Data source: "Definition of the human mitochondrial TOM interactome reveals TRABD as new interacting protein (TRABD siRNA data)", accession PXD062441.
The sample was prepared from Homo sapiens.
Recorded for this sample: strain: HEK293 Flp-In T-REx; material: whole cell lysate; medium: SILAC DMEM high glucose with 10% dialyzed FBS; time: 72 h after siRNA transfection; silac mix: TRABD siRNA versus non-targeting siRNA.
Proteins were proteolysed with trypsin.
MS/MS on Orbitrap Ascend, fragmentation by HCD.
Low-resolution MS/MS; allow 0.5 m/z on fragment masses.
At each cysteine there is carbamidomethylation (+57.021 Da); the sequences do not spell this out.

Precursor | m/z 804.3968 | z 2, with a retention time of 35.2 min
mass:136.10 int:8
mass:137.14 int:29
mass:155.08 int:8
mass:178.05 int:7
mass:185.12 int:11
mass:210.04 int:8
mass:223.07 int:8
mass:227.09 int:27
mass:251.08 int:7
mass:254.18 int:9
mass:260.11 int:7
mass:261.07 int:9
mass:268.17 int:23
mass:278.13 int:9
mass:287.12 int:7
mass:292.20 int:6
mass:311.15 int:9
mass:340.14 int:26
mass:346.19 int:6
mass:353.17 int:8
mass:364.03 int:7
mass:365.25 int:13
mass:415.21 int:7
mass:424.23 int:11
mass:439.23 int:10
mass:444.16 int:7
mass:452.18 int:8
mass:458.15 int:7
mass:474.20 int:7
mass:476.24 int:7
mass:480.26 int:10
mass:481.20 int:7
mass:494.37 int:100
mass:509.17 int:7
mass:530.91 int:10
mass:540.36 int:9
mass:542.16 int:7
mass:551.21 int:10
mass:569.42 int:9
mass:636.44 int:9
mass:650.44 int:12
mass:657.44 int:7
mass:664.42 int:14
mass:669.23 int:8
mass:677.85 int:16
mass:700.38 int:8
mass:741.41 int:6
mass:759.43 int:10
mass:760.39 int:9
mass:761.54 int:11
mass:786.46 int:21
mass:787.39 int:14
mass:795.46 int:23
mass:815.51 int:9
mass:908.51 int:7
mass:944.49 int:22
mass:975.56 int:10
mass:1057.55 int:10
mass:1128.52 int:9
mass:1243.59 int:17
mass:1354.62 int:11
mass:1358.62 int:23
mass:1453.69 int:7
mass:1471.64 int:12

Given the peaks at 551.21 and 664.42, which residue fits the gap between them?
Gap of 113.21 observed, consistent with residue mass 113.08 for leucine or isoleucine (L/I).

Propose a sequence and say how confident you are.
K(+8.01)LDDAIEDCTNAVK(+8.01)
Match probability: 99%
Next best: none

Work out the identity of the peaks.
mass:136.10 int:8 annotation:unassigned
mass:137.14 int:29 annotation:y1-H2O
mass:155.08 int:8 annotation:y1
mass:178.05 int:7 annotation:unassigned
mass:185.12 int:11 annotation:unassigned
mass:210.04 int:8 annotation:unassigned
mass:223.07 int:8 annotation:unassigned
mass:227.09 int:27 annotation:unassigned
mass:251.08 int:7 annotation:unassigned
mass:254.18 int:9 annotation:y2
mass:260.11 int:7 annotation:unassigned
mass:261.07 int:9 annotation:unassigned
mass:268.17 int:23 annotation:unassigned
mass:278.13 int:9 annotation:unassigned
mass:287.12 int:7 annotation:unassigned
mass:292.20 int:6 annotation:unassigned
mass:311.15 int:9 annotation:unassigned
mass:340.14 int:26 annotation:unassigned
mass:346.19 int:6 annotation:unassigned
mass:353.17 int:8 annotation:unassigned
mass:364.03 int:7 annotation:unassigned
mass:365.25 int:13 annotation:b3
mass:415.21 int:7 annotation:unassigned
mass:424.23 int:11 annotation:unassigned
mass:439.23 int:10 annotation:y4
mass:444.16 int:7 annotation:unassigned
mass:452.18 int:8 annotation:a4
mass:458.15 int:7 annotation:unassigned
mass:474.20 int:7 annotation:unassigned
mass:476.24 int:7 annotation:unassigned
mass:480.26 int:10 annotation:b4
mass:481.20 int:7 annotation:unassigned
mass:494.37 int:100 annotation:unassigned
mass:509.17 int:7 annotation:unassigned
mass:530.91 int:10 annotation:unassigned
mass:540.36 int:9 annotation:y5
mass:542.16 int:7 annotation:unassigned
mass:551.21 int:10 annotation:b5
mass:569.42 int:9 annotation:unassigned
mass:636.44 int:9 annotation:a6
mass:650.44 int:12 annotation:unassigned
mass:657.44 int:7 annotation:unassigned
mass:664.42 int:14 annotation:b6
mass:669.23 int:8 annotation:unassigned
mass:677.85 int:16 annotation:b12²⁺
mass:700.38 int:8 annotation:y6
mass:741.41 int:6 annotation:unassigned
mass:759.43 int:10 annotation:unassigned
mass:760.39 int:9 annotation:unassigned
mass:761.54 int:11 annotation:unassigned
mass:786.46 int:21 annotation:unassigned
mass:787.39 int:14 annotation:unassigned
mass:795.46 int:23 annotation:precursor-H2O²⁺
mass:815.51 int:9 annotation:y7
mass:908.51 int:7 annotation:b8
mass:944.49 int:22 annotation:y8
mass:975.56 int:10 annotation:unassigned
mass:1057.55 int:10 annotation:y9
mass:1128.52 int:9 annotation:y10
mass:1243.59 int:17 annotation:y11
mass:1354.62 int:11 annotation:b12
mass:1358.62 int:23 annotation:y12
mass:1453.69 int:7 annotation:unassigned
mass:1471.64 int:12 annotation:y13

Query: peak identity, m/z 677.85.
For m/z 677.85, the assignment is b12²⁺: the first 12 residues (KLDDAIEDCTNA), charge 2+.

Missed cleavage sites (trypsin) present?
No, none.